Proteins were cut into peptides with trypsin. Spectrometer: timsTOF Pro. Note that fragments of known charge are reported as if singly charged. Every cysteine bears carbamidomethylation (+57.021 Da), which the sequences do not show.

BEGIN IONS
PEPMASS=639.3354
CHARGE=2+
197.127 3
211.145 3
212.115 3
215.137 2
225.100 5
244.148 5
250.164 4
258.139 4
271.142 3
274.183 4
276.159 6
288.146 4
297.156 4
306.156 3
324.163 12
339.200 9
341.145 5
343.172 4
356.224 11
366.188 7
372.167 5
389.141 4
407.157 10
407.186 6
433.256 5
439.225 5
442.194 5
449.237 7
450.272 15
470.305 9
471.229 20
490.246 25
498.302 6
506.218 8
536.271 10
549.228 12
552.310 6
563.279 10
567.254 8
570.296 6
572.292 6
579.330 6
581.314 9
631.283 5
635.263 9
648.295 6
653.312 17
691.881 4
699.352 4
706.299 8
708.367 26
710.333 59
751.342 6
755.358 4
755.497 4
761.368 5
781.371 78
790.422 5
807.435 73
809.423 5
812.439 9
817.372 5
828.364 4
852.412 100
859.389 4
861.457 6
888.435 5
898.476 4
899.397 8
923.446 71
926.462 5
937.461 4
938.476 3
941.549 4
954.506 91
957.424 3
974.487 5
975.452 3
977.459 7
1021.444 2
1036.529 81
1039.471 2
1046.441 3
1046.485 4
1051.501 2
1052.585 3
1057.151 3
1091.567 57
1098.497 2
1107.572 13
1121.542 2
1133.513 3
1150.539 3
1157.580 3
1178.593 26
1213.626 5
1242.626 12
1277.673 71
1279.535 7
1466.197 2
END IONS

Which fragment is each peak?
579.330 [y4]; 708.367 [y5 +E]; 807.435 [y6 +V]; 954.506 [y7 +F]; 1091.567 [y8 +H]; 1178.593 [y9 +S]; 324.163 [b3 +VSH]; 471.229 [b4 +F]; 570.296 [b5 +V]; 699.352 [b6 +E]; 975.452 [b8 +EF]; 433.256 [y3-NH3]; 790.422 [y6-NH3]; 937.461 [y7-NH3]; 306.156 [b3-H2O]; 372.167 [internal-SHF]

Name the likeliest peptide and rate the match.
#1 VSHFVEEFKR	high

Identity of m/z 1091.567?
The peak at m/z 1091.567 is assigned to y8, which represents the last 8 residues (HFVEEFKR), charge 1+.

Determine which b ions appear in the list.
b3, b4, b5, b6 and b8.

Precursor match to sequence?
By calculation the m/z is 639.3355, which means an error of -0.1 ppm.